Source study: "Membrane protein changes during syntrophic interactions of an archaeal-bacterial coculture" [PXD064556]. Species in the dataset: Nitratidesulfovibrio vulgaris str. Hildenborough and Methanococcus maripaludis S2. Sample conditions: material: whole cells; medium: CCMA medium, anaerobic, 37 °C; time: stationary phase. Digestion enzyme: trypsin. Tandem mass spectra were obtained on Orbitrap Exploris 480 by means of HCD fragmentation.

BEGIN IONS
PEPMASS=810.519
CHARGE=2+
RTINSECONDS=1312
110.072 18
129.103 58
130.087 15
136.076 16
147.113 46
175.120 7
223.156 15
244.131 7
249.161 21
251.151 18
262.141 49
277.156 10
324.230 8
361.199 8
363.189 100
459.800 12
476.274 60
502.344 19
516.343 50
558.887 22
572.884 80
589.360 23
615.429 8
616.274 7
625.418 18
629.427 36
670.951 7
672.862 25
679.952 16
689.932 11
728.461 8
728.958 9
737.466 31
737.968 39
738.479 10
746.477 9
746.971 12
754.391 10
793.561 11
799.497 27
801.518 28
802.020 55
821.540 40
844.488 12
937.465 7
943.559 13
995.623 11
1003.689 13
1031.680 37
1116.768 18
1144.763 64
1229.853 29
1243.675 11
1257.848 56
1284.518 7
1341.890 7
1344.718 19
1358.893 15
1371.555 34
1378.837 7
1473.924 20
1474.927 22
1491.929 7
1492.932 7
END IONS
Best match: KILNRPVPIIITDK
Estimated confidence: confident
Also possible: none
Modifications: none
Theoretical neutral mass: 1619.0134 Da
Intensity explained: 73%
Neutral mass: 1619.023 Da
Ions assigned: [(147.11, "y1"), (262.14, "y2"), (363.19, "y3"), (476.27, "y4"), (589.36, "y5"), (799.50, "y7"), (995.62, "y9"), (1378.84, "y12"), (689.93, "y12^2"), (1491.93, "y13"), (746.48, "y13^2"), (625.42, "b5"), (821.54, "b7"), (459.80, "b8^2"), (1031.68, "b9"), (516.34, "b9^2"), (1144.76, "b10"), (572.88, "b10^2"), (1257.85, "b11"), (629.43, "b11^2"), (1358.89, "b12"), (679.95, "b12^2"), (1473.92, "b13"), (737.47, "b13^2"), (129.10, "y1-H2O"), (130.09, "y1-NH3"), (244.13, "y2-H2O"), (670.95, "b12-H2O^2"), (728.46, "b13-H2O^2"), (728.96, "b13-NH3^2"), (1003.69, "a9"), (1116.77, "a10"), (1229.85, "a11"), (801.52, "p-H2O^2"), (324.23, "PII internal"), (737.97, "b13^2 iso1"), (1474.93, "b13 iso1"), (1492.93, "y13 iso1")]